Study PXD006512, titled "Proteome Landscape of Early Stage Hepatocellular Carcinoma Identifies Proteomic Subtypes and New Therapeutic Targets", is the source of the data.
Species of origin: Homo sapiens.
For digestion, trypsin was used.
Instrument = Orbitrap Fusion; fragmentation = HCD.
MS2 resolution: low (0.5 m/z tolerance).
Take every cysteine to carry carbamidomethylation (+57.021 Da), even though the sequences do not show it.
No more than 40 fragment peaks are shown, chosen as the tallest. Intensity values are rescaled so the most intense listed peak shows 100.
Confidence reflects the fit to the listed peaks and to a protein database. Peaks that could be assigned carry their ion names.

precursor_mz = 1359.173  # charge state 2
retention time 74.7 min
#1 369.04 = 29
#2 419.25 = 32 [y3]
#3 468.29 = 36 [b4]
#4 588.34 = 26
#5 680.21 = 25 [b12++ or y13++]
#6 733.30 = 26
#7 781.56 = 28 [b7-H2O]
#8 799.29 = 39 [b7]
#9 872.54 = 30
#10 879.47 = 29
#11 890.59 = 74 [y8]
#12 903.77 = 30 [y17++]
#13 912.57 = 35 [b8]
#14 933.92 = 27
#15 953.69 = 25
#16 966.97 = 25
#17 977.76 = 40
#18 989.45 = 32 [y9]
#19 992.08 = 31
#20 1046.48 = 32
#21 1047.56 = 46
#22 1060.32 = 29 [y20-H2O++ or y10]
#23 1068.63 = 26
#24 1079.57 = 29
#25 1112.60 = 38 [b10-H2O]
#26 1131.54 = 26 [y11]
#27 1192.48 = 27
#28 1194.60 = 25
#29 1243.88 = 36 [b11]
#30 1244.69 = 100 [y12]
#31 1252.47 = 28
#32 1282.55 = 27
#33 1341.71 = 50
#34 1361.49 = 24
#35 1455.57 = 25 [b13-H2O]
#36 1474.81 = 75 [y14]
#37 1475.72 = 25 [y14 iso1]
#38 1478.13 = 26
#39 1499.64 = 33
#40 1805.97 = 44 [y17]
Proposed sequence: HSQDLAFLSMLN[Deamidated]DIAAVPATAMPFR
P(correct): 95%
Chemical formula: C121H189N31O36S2
Matched intensity: 52%
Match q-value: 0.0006
Order not fixed by the main ion series: H1-D4, L5-F7, S9-L11, N12-D13, P18-M22, P23-R25